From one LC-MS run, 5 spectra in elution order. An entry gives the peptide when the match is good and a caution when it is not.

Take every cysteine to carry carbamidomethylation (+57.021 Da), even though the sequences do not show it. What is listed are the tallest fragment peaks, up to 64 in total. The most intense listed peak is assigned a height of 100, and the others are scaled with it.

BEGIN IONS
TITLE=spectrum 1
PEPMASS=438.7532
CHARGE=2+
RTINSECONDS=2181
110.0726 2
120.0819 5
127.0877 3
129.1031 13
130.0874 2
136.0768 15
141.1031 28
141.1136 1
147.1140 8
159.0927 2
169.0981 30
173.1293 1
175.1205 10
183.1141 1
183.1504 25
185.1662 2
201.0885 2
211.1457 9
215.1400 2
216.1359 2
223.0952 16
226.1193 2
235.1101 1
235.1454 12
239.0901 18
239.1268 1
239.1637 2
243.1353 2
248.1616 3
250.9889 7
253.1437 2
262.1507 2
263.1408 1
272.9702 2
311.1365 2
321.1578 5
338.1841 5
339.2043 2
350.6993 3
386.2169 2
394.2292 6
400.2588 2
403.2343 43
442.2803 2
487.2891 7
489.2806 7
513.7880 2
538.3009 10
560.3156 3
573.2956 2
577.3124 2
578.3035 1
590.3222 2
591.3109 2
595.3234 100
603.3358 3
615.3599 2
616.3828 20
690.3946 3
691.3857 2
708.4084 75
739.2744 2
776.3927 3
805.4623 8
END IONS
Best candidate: APLGTVYR (prob. 99%)
Ion assignments:
595.3234,y5
708.4084,y6
403.2343,y7²⁺
169.0981,b2
141.1031,a2
183.1504,int. PL-CO
136.0768,imm(Y)
235.1454,int. VY-CO
175.1205,y1
538.3009,y4
211.1457,int. PL
805.4623,y7
394.2292,y7-H2O²⁺
338.1841,y2
321.1578,y2-NH3
690.3946,y6-H2O
577.3124,y5-H2O
691.3857,y6-NH3
339.2043,b4
263.1408,int. VY

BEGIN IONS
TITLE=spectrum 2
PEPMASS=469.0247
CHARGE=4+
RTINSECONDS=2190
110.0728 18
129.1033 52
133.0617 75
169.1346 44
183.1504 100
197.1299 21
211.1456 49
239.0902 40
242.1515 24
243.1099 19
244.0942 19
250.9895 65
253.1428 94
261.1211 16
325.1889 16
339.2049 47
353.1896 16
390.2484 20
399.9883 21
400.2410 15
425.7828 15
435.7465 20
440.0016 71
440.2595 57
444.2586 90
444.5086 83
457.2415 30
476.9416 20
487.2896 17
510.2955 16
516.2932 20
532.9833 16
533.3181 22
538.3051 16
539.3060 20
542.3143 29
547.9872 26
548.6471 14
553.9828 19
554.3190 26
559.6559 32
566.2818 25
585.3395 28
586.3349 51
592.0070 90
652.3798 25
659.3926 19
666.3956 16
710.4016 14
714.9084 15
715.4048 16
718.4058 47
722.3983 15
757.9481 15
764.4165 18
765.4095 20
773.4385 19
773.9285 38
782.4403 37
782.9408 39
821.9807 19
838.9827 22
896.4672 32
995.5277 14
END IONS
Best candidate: VPLQAQKLVSSHKPVQN (prob. 99%)
Ion assignments:
592.0070,y16³⁺
444.2586,y16⁴⁺
444.5086,y16⁴⁺ M+1
133.0617,y1
718.4058,y13²⁺
339.2049,int. PLQ
169.1346,a2
782.9408,y14²⁺ M+1
773.9285,y14-NH3²⁺
782.4403,y14²⁺
896.4672,y8
559.6559,y15³⁺
457.2415,y4
585.3395,y5
838.9827,y15²⁺
197.1299,b2
773.4385,y14-H2O²⁺
243.1099,y2-H2O
244.0942,y2-NH3
110.0728,imm(H)
666.3956,int. PLQAQK
538.3051,int. PLQAQ
261.1211,y2
353.1896,y6-NH3²⁺
325.1889,int. PVQ
722.3983,y6
995.5277,y9

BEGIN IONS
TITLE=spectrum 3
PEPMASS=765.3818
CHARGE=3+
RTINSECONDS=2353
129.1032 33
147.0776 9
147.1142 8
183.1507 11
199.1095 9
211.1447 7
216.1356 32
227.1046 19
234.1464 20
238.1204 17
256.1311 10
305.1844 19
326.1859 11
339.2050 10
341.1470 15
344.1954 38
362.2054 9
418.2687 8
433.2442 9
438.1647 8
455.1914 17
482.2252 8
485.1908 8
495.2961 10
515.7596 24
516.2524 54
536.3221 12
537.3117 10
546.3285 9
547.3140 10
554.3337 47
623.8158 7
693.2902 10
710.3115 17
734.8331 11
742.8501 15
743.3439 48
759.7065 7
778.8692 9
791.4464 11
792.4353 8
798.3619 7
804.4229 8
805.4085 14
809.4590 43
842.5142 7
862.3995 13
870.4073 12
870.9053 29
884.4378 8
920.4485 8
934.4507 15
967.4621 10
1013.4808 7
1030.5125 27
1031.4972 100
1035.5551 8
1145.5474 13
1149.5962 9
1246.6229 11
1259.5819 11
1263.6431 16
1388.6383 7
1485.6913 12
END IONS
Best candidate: SKQPLPSAPENN(deam)PEEELASKQ (prob. 75%); SKQPLPSAPENNPEEELASKQ(deam) (prob. 20%)
Same sequence; the site is what is uncertain.
Ion assignments (best match):
1031.4972,y19-NH3²⁺
743.3439,y13²⁺
554.3337,b5
809.4590,b8
344.1954,b3
216.1356,b2
870.9053,y16²⁺
1030.5125,y9
515.7596,y9²⁺
227.1046,int. PE
238.1204,int. PSA-H2O
341.1470,int. PEN
1145.5474,y10
862.3995,y16-NH3²⁺
536.3221,b5-H2O
1485.6913,y13
326.1859,b3-H2O
791.4464,b8-H2O
183.1507,int. PL-CO
734.8331,y13-NH3²⁺
1246.6229,b12-H2O
1259.5819,y11
967.4621,y18-NH3²⁺
537.3117,b5-NH3
256.1311,int. PSA
339.2050,int. QPL
362.2054,y3
433.2442,y4
546.3285,y5
1149.5962,b11
199.1095,b2-NH3
778.8692,y14²⁺
147.0776,y1
792.4353,b8-NH3
1035.5551,b10
482.2252,int. PSAPE
485.1908,int. PEEE
804.4229,y7
211.1447,int. PL
759.7065,parent-NH3³⁺
623.8158,b12-H2O²⁺
1013.4808,y9-NH3
1388.6383,y12

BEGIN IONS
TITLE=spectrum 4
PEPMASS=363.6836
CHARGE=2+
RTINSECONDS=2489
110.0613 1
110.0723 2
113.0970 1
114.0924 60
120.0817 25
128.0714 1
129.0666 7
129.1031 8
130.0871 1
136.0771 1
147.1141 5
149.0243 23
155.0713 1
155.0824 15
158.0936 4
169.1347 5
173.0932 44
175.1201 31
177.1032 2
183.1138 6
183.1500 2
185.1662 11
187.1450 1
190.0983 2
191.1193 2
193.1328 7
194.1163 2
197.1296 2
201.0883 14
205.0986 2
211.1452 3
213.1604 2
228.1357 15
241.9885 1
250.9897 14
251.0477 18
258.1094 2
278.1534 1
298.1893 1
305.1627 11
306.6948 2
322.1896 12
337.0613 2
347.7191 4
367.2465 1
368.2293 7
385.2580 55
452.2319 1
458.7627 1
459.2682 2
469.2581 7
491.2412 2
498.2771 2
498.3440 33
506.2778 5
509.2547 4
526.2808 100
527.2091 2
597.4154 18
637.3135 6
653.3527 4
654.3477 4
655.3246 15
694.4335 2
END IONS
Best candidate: AEGFFR (prob. 99%)
Ion assignments:
526.2808,y4
173.0932,a2
175.1201,y1
120.0817,imm(F)
655.3246,y5
201.0883,b2
322.1896,y2
305.1627,y2-NH3
469.2581,y3
637.3135,y5-H2O
158.0936,y1-NH3
509.2547,y4-NH3
177.1032,int. GF-CO
258.1094,b3
205.0986,int. GF
452.2319,y3-NH3

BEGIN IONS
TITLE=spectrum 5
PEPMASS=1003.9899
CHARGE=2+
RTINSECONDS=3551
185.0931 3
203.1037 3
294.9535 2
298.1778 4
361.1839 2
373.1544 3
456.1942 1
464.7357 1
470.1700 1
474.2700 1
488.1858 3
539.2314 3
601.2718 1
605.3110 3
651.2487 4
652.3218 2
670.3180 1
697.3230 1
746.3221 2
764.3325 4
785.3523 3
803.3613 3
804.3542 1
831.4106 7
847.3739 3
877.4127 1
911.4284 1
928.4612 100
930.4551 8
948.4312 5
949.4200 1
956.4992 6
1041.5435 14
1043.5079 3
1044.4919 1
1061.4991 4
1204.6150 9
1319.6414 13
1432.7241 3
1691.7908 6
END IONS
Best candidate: (ac)-TLCGTLDYLPPEMIEGR (prob. 99%)
Ion assignments:
928.4612,y8
1041.5435,y9
1319.6414,y11
1204.6150,y10
831.4106,y7
948.4312,b8-H2O
1061.4991,b9-H2O
605.3110,y5
803.3613,b7
1432.7241,y12
785.3523,b7-H2O
361.1839,y3
464.7357,y8²⁺
474.2700,y4
670.3180,b6-H2O
456.1942,b4-H2O
911.4284,y8-NH3
697.3230,int. PPEMIE

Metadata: The origin of the sample is Homo sapiens. The technique used to fragment the peptides was HCD.